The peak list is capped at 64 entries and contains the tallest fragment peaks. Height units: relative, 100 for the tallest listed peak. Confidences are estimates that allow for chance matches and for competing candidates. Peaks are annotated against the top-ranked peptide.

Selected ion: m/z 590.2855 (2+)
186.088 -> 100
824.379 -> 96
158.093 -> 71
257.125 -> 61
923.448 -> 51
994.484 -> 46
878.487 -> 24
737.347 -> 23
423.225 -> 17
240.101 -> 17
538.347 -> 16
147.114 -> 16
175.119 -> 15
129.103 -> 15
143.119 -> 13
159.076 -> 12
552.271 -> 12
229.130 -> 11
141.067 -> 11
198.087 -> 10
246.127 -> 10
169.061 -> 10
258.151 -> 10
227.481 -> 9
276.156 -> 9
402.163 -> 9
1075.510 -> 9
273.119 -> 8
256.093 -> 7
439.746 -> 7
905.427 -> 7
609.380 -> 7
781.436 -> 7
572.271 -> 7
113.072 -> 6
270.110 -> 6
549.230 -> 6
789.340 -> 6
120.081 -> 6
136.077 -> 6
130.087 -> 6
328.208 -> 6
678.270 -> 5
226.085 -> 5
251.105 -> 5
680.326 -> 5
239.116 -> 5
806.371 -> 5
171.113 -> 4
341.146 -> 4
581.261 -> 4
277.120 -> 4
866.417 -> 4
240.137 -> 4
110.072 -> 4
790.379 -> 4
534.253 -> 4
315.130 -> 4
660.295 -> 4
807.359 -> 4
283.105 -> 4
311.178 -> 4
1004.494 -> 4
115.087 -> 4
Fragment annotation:
* 120.081 = immonium F
* 129.103 = y1-H2O
* 130.087 = y1-NH3
* 143.119 = internal AV-CO
* 147.114 = y1
* 158.093 = a2
* 169.061 = b2-NH3
* 171.113 = internal AV
* 186.088 = b2
* 229.130 = a3
* 239.116 = b3-H2O
* 240.101 = b3-NH3
* 257.125 = b3
* 273.119 = internal SGQ
* 276.156 = y2
* 277.120 = internal EF
* 315.130 = internal GQE
* 402.163 = internal SGQE
* 423.225 = y3
* 534.253 = y4-H2O
* 552.271 = y4
* 680.326 = y5
* 737.347 = y6
* 806.371 = y7-H2O
* 807.359 = y7-NH3
* 824.379 = y7
* 923.448 = y8
* 994.484 = y9
Peptide call: NAAVSGQEFEK [near certain, 99%]
Modified residues: none; Monoisotopic mass: 1178.5568 Da; Bonds covered: 9 of 10; Neutral mass: 1178.556 Da; Order taken from the database: N1-A2

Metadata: The peptides result from digestion with trypsin. The fragmentation method was HCD, and the measurements were made on Q Exactive HF.